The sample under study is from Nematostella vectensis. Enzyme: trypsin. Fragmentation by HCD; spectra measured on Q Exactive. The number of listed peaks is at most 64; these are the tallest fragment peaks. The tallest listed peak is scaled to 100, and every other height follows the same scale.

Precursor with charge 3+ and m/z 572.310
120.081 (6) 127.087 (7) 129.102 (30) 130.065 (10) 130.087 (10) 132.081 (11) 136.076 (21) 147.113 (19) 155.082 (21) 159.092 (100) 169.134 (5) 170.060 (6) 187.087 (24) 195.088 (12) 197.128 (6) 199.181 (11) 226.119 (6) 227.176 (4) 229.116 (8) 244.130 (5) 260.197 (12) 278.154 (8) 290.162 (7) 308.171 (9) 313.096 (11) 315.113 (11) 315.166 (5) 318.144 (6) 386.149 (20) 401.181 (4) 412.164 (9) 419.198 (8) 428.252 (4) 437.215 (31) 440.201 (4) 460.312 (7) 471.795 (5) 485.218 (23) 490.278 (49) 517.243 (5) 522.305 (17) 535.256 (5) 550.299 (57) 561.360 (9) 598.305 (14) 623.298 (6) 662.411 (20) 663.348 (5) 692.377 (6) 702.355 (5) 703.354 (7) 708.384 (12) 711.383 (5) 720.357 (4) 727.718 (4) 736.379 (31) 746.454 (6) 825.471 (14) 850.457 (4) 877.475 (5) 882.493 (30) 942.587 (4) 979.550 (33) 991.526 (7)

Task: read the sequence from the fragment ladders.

Precursor neutral mass is 1713.908 Da (m/z 572.310, charge state 3+).

y ions read from the C-terminal end; the starting point is water plus a proton (19.018):
y1 147.113: +128.095 = K
y2 260.197: +113.084 = L/I
y4 460.312: +200.115 = maybe L/I + S, or T + V; order not shown
y5 561.360: +101.048 = T
y6 662.411: +101.051 = T
y7 825.471: +163.060 = Y
y8 882.493: +57.022 = G
y9 979.550: +97.057 = P
From the final y ion to the full peptide (MH+): 735.37 = a stretch that the mass alone does not identify

b ions read from the N-terminal end; the starting point is a proton (1.007):
b2 195.088: +194.081 = maybe G + H; order not shown
b3 308.171: +113.083 = L/I
b4 437.215: +129.044 = E
b5 550.299: +113.084 = L/I
b6 736.379: +186.080 = W

Sequence with mass gaps: <194.081>LELWPGYTT<200.115>LK. L = Leu or Ile.

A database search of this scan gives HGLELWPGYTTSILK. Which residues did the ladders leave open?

194.081 = HG (calculated 194.080)
200.115 = SI (calculated 200.116)
Whole peptide: calculated 1713.909 Da, measured 1713.908.

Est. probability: 0.99
Annotation: 127.087: internal-PG-CO; 129.102: y1-H2O; 130.087: y1-NH3; 136.076: immonium Y; 147.113: y1; 155.082: internal-PG; 159.092: immonium W; 195.088: b2; 199.181: internal-IL-CO; 227.176: internal-IL; 260.197: y2; 290.162: b3-H2O; 308.171: b3; 318.144: internal-PGY; 419.198: b4-H2O; 437.215: b4; 460.312: y4; 490.278: y9 2+; 522.305: a5; 550.299: b5; 561.360: y5; 662.411: y6; 708.384: a6; 736.379: b6; 825.471: y7; 882.493: y8; 979.550: y9